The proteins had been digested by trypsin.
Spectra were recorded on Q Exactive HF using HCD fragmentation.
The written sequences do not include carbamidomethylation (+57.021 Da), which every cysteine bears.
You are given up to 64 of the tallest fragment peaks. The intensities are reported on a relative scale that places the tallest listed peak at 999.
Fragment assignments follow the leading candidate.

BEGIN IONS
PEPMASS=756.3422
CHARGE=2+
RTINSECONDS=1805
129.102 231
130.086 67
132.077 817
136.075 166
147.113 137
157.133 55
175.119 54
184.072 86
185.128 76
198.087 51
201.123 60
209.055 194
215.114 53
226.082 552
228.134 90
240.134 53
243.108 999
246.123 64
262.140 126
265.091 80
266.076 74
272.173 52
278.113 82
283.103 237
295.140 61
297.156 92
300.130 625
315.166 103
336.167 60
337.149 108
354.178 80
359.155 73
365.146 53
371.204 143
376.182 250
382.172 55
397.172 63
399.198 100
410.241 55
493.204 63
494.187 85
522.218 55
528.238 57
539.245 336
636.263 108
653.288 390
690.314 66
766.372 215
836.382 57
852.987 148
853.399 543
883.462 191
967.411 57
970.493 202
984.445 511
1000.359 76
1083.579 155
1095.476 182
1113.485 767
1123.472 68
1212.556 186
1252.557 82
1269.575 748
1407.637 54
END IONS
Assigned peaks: 129.10 is y1-H2O; 130.09 is y1-NH3; 136.08 is immonium Y; 147.11 is y1; 201.12 is internal SL; 215.11 is a2; 226.08 is b2-NH3; 228.13 is internal LN; 243.11 is b2; 262.14 is y2; 278.11 is internal NY; 283.10 is b3-NH3; 297.16 is internal SLN-H2O; 300.13 is b3; 315.17 is internal SLN; 359.16 is y3-NH3; 371.20 is a4; 376.18 is y3; 382.17 is b4-NH3; 399.20 is b4; 522.22 is y4-NH3; 528.24 is b5; 539.25 is y4; 636.26 is y5-NH3; 653.29 is y5; 690.31 is y12-H2O++; 766.37 is y6; 836.38 is y7-NH3; 853.40 is y7; 967.41 is y8-NH3; 984.45 is y8; 1095.48 is y9-H2O; 1113.49 is y9; 1212.56 is y10; 1252.56 is y11-NH3; 1269.58 is y11
Match: NQGVEMSLNYNDK [0.99]
Elemental formula: C62H98N18O24S
Neutral mass: 1510.670 Da
Order not shown by the fragments: N1-Q2